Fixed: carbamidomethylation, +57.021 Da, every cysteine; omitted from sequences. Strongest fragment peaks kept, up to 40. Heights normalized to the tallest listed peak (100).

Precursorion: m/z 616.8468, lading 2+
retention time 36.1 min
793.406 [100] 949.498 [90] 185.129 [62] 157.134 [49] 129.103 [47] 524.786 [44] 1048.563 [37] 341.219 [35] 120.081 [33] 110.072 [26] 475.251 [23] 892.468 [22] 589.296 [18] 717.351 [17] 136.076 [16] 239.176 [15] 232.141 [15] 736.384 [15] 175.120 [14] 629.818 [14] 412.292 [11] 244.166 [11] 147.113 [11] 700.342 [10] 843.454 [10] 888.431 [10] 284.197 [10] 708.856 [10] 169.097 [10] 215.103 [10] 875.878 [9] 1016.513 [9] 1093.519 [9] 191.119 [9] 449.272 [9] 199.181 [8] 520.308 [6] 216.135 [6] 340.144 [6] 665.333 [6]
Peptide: ALVGVGSEASSKK
Reliability: confident, 99%
Chemical formula: C52H93N15O19; Intensity explained: 65%; Protein match: Cleavage and polyadenylation specificity factor subunit 6 (CPSF6, Q16630); Precursor neutral mass: 1231.679 Da; Order taken from the database: A1-L2, S7-E8, S10-K12
Ion assignments:
ion	m/z
y1	147.113
y4	449.272
y5	520.308
y7	736.384
y8	793.406
y9	892.468
y10	949.498
y10++	475.251
y11	1048.563
y11++	524.786
b2	185.129
b3	284.197
b4	341.219
y1-H2O	129.103
a2	157.134
int SK	216.135

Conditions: The biological source of the sample is Homo sapiens. How were the ions fragmented? By HCD.